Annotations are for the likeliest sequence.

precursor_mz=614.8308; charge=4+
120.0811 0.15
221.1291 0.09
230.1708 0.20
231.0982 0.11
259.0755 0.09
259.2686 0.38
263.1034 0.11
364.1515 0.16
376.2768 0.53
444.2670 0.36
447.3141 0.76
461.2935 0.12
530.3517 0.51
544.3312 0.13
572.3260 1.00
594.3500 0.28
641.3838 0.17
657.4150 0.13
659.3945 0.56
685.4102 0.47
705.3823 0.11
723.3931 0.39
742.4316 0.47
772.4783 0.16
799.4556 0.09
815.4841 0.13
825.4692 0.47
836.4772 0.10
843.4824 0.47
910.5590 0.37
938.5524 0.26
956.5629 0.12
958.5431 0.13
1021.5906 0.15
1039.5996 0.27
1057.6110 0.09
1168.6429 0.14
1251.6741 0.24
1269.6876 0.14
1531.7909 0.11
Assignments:
  376.28 y1
  447.31 y2
  594.35 y3
  723.39 y4
  836.48 y5
  444.27 b2
  572.33 b3
  685.41 b4
  742.43 b5
  843.48 b6
  956.56 b7
  1057.61 b8
  530.35 y3-64
  659.39 y4-64
  705.38 y4-18
  772.48 y5-64
  958.54 y7-64
  825.47 b6-18
  938.55 b7-18
  1039.60 b8-18
  1168.64 b9-18
  1269.69 b10-18
  1531.79 b12-18
  544.33 a3
  657.42 a4
  815.48 a6
  231.10 int. TE
  263.10 int. FD
  364.15 int. TFD
  120.08 immonium F
  230.17 intact tag
What it could be:
#1 (tmt)-VN(deam)QIGTLTETFDAIEM(ox)AK(tmt) 0.95
Intensity explained: 84%
Cleavages seen: 12 of 17
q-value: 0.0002
Species: Bacillus subtilis
Precursor neutral mass: 2455.294 Da
Order not fixed by the main ion series: V1-N2, E9-A13

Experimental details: Species of origin: Bacillus subtilis PY79. Sample conditions: strain: PY79; material: mature spores; extract: high pH reversed-phase peptide fraction; fraction: 4. The protease here was trypsin. Instrument for these spectra: Orbitrap Fusion.